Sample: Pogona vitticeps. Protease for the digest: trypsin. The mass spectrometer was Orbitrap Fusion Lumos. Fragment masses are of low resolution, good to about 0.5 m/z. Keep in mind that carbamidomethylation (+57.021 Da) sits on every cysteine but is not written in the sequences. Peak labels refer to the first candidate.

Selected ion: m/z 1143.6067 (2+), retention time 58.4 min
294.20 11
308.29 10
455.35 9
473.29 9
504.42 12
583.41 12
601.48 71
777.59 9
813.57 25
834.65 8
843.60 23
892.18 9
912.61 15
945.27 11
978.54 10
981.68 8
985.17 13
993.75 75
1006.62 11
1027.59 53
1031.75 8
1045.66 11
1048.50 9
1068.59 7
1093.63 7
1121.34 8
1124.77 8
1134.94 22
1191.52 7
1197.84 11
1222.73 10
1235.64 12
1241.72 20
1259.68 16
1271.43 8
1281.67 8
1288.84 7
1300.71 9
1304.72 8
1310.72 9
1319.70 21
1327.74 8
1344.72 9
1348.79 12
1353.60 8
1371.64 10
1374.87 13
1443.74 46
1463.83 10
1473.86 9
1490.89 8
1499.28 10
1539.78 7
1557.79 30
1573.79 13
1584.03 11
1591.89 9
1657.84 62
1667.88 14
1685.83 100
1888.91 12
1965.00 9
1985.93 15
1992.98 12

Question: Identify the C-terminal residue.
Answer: Lysine, written K.

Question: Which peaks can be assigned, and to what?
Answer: y2 (294.20), y4 (504.42), y5-H2O (583.41), y5 (601.48), b7 (813.57), b15-H2O++ (834.65), y7 (843.60), b16++ (892.18), b8 (912.61), y17-H2O++ (985.17), y17++ (993.75), b9 (1027.59), y9 (1045.66), precursor-H2O++ (1134.94), b11 (1241.72), y11 (1259.68), a12 (1300.71), b12-H2O (1310.72), y12 (1374.87), b13 (1443.74), y13 (1473.86), b14-H2O (1539.78), b14 (1557.79), a15 (1657.84), b15-H2O (1667.88), b15 (1685.83), b18 (1992.98)

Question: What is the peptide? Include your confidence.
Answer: VSLERLDVDLTSDNQPPIFK
Probability correct: 0.99

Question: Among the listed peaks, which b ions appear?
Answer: b7, b8, b9, b11, b13, b14, b15, b16 and b18.

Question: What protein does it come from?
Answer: Transcription intermediary factor 1-beta isoform X1 (TRIM28, A0A6J0VHL3), residues 519 to 538.